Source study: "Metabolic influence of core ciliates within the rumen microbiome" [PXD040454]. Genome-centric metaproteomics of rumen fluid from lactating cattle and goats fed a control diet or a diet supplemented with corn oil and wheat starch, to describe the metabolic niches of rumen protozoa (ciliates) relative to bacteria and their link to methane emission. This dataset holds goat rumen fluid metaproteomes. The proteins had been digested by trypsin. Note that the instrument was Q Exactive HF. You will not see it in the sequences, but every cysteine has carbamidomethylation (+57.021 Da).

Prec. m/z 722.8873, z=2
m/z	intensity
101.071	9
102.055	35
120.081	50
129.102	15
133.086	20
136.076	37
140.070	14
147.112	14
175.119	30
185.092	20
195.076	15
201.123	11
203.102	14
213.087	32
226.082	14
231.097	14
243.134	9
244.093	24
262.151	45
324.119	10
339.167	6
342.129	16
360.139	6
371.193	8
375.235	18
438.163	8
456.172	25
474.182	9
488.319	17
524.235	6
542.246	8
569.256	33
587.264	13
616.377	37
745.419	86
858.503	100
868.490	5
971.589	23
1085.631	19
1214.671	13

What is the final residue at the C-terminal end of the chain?
Arginine, i.e. R.

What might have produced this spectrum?
- ETENLLEQLISR (99%)

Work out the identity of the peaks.
858.50 is y7 | 745.42 is y6 | 262.15 is y2 | 616.38 is y5 | 102.06 is a1 | 569.26 is b5-H2O | 213.09 is b2-H2O | 175.12 is y1 | 456.17 is b4-H2O | 244.09 is internal EN | 971.59 is y8 | 1085.63 is y9 | 375.24 is y3 | 488.32 is y4 | 342.13 is b3-H2O | 226.08 is internal EN-H2O | 203.10 is a2 | 231.10 is b2 | 587.26 is b5 | 1214.67 is y10 | 201.12 is internal IS | 474.18 is b4 | 101.07 is imm Q | 243.13 is internal LE | 371.19 is internal LEQ | 360.14 is b3